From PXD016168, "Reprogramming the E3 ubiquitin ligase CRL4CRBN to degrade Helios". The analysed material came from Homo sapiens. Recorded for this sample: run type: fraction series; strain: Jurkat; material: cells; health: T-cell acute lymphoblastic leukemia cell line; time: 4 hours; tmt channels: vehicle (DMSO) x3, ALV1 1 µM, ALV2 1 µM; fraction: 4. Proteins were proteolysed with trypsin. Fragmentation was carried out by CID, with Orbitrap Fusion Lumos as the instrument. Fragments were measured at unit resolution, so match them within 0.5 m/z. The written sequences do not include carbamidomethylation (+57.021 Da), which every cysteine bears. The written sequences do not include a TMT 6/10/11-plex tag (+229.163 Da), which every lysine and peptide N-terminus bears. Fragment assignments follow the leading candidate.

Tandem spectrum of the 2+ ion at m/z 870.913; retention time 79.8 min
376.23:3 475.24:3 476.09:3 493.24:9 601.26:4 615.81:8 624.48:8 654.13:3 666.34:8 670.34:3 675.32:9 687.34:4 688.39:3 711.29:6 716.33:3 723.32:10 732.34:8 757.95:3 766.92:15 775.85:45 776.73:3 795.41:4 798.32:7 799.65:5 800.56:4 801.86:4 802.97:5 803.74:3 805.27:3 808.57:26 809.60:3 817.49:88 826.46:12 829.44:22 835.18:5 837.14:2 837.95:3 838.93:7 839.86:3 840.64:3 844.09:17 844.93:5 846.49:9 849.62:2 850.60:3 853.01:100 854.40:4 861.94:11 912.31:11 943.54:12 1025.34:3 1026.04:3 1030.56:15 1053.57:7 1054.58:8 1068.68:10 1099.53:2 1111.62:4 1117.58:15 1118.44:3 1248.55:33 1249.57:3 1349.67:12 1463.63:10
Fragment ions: 475.24 y5-H2O | 493.24 y5 | 601.26 b3 | 711.29 y7 | 716.33 b4 | 798.32 y8 | 829.44 b5 | 861.94 p-H2O(2+) | 912.31 y9 | 943.54 b6 | 1030.56 b7 | 1099.53 b8-H2O | 1117.58 b8 | 1118.44 b8 isotope | 1248.55 b9 | 1249.57 b9 isotope | 1349.67 b10 | 1463.63 b11
Putative peptide: LEEDINSSMTNSTA [firm]
Modifications: only the fixed ones
Formula: C67[13C]4H118N17[15N]O30S
Theoretical neutral mass: 1739.8086 Da
Intensity explained: 27%
Neutral mass: 1739.811 Da
Termini: one end was not made by the enzyme